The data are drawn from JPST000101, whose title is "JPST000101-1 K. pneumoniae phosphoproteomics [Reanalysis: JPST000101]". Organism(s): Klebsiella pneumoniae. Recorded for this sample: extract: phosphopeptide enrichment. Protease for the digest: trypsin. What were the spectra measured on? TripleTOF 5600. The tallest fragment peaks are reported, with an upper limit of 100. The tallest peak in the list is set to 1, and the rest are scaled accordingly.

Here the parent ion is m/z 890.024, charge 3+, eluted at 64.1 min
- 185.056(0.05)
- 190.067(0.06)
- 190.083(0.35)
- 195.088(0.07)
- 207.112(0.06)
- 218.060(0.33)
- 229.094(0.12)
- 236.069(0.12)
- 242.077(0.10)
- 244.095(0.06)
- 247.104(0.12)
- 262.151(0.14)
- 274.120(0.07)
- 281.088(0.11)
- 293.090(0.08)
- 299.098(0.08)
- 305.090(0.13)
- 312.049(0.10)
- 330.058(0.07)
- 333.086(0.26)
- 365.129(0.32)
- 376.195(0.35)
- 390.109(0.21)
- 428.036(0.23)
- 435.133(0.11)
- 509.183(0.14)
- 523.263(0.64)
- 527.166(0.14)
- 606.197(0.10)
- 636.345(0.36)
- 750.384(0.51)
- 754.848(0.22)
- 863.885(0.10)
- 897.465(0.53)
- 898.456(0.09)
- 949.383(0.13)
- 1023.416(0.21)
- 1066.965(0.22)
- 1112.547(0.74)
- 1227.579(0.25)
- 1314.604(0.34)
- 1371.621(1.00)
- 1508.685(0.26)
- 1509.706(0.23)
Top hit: DGC[Carbamidomethyl]GFSFGDGC[Carbamidomethyl]HGSDSQFNLFNSR [high, 99%]
Formula: C111H154N34O40S2
Monoisotopic mass: 2667.0503 Da
Protein: nitrate reductase (quinone) (narH, A0A377XXM0)
Position in protein: 473-496
Protein's organism: Klebsiella pneumoniae
Precursor neutral mass: 2667.050 Da
Peaks accounted for: 262.151 [y2], 376.195 [y3], 523.263 [y4], 636.345 [y5], 750.384 [y6], 897.465 [y7], 1112.547 [y9], 1227.579 [y10], 1314.604 [y11], 1371.621 [y12], 1508.685 [y13], 754.848 [y13 2+], 949.383 [y17 2+], 333.086 [b3], 390.109 [b4], 606.197 [b6-H2O], 305.090 [a3], 195.088 [int. HG], 218.060 [int. GC[Carbamidomethyl]], 365.129 [int. C[Carbamidomethyl]GF]